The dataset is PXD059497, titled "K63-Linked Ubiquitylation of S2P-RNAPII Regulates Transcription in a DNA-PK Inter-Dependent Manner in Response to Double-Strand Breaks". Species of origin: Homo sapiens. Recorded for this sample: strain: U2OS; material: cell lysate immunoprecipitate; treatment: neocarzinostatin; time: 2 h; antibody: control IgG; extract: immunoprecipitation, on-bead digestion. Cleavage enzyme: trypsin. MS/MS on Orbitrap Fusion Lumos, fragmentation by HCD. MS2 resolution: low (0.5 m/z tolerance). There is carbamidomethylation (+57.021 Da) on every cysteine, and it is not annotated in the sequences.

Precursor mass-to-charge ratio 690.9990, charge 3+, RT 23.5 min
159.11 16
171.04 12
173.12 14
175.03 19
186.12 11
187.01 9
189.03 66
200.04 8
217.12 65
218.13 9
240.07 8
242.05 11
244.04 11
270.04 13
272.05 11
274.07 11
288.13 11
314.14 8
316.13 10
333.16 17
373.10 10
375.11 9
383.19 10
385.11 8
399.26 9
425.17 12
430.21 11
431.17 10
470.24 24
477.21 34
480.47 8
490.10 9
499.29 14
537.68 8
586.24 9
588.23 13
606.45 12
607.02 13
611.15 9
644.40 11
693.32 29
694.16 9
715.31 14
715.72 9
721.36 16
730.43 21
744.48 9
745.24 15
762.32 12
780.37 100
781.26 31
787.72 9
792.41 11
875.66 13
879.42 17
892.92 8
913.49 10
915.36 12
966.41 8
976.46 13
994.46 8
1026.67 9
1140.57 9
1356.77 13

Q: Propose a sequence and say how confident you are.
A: SEASLKVSEFNVSSEGSGEK - 0.99

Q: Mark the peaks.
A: [(333.16, "y3"), (477.21, "y5"), (693.32, "y7"), (780.37, "y8"), (879.42, "y9"), (1140.57, "y11"), (792.41, "y15^2"), (892.92, "y17^2"), (217.12, "b2"), (288.13, "b3"), (375.11, "b4"), (715.31, "b7"), (316.13, "y3-NH3"), (762.32, "y8-H2O"), (976.46, "y10-NH3"), (270.04, "b3-H2O"), (470.24, "b5-H2O"), (913.49, "b9-H2O"), (189.03, "a2"), (694.16, "y7 13C"), (781.26, "y8 13C")]

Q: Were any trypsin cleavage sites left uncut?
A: The peptide has 1, after K6.

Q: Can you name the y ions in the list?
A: y3, y5, y7, y8, y9, y11, y15 and y17.